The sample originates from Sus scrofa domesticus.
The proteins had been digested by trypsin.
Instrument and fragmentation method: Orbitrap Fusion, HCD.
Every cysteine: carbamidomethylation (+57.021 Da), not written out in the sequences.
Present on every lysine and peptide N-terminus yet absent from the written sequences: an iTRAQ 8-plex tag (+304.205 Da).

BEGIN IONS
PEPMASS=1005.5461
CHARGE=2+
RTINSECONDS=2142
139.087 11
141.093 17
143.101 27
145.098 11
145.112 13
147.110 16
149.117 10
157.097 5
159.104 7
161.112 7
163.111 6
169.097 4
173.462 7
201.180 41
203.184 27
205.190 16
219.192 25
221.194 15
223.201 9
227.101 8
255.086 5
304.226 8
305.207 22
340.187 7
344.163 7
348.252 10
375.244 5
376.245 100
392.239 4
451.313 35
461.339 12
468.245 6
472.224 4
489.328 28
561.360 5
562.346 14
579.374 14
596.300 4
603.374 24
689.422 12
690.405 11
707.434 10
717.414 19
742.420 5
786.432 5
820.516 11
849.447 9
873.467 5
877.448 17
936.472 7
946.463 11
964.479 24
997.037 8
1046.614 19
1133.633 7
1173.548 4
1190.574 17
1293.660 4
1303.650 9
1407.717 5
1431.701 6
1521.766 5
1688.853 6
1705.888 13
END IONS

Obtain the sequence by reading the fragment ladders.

The 2+ precursor at m/z 1005.5461 corresponds to a neutral mass of 2009.078 Da.

y series, reading in from the C-terminus, initial value water plus a proton (19.018):
y1 451.313: +432.295 = K(+304.21)
y2 579.374: +128.061 = Q
y3 707.434: +128.060 = Q
y4 820.516: +113.082 = L/I
y6 1046.614: +226.098 = a gap that fits E + P (order open)
y7 1133.633: +87.019 = S
y8 1293.660: +160.027 = C(+57.02)
y9 1407.717: +114.057 = N
y10 1521.766: +114.049 = N
Step from the final y ion to the whole peptide (MH+): 488.32 = a gap that fits A + L/I, after taking off the terminal +304.21 (order open)

b ions read from the N-terminal end; the starting point is a proton (1.007):
b1 376.245: +375.238 = A with the terminal +304.21
b2 489.328: +113.083 = L/I
b3 603.374: +114.046 = N
b4 717.414: +114.040 = N
b5 877.448: +160.034 = C(+57.02)
b6 964.479: +87.031 = S
b8 1190.574: +226.095 = a gap that fits E + P (order open)
b9 1303.650: +113.076 = L/I
b10 1431.701: +128.051 = Q
Remainder from the last b ion to MH+ minus water: 560.37 = a gap that fits K(+304.21) + Q (order open)

Reading, N- to C-terminus: ALNNCS<gap 226.095>LQQK (unresolved stretches are given as masses). Any L could be I.

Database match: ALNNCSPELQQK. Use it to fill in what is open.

226.095 = PE (calculated 226.095)
The whole peptide comes to 2009.083 Da, against 2009.078 measured.

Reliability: 99%
Fragment annotation: 227.101 PE internal; 340.187 PEL internal; 348.252 a(1); 376.245 b(1); 451.313 y(1); 461.339 a(2); 468.245 PELQ internal; 489.328 b(2); 561.360 y(2)-H2O; 562.346 y(2)-NH3; 579.374 y(2); 596.300 PELQQ internal; 603.374 b(3); 689.422 y(3)-H2O; 690.405 y(3)-NH3; 707.434 y(3); 717.414 b(4); 820.516 y(4); 849.447 a(5); 877.448 b(5); 946.463 b(6)-H2O; 964.479 b(6); 997.037 prec-NH3 2+; 1046.614 y(6); 1133.633 y(7); 1173.548 b(8)-NH3; 1190.574 b(8); 1293.660 y(8); 1303.650 b(9); 1407.717 y(9); 1431.701 b(10); 1521.766 y(10)